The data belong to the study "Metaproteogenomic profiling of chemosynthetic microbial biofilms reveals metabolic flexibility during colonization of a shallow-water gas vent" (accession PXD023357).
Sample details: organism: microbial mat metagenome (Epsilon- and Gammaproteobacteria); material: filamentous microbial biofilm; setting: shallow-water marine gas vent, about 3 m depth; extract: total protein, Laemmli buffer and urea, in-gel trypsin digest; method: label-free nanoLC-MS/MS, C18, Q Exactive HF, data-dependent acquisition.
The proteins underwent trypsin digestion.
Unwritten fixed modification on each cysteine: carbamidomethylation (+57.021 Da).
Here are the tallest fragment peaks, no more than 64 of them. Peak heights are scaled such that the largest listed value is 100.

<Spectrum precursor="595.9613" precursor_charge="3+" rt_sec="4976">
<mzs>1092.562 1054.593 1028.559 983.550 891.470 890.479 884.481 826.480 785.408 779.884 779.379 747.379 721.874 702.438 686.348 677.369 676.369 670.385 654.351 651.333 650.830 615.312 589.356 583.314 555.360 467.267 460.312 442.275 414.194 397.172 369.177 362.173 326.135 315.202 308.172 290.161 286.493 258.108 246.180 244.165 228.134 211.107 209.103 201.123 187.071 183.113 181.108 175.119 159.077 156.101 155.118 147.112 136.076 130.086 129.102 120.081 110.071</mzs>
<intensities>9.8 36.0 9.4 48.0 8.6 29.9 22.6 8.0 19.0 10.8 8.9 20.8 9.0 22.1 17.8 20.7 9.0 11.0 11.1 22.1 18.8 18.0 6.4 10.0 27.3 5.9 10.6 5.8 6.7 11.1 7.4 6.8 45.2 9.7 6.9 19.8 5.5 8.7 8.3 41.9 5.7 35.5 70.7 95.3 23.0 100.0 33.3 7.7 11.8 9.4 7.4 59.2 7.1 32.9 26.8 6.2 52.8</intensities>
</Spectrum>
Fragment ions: nothing assigned
ID: not identified
Measured neutral mass: 1784.862 Da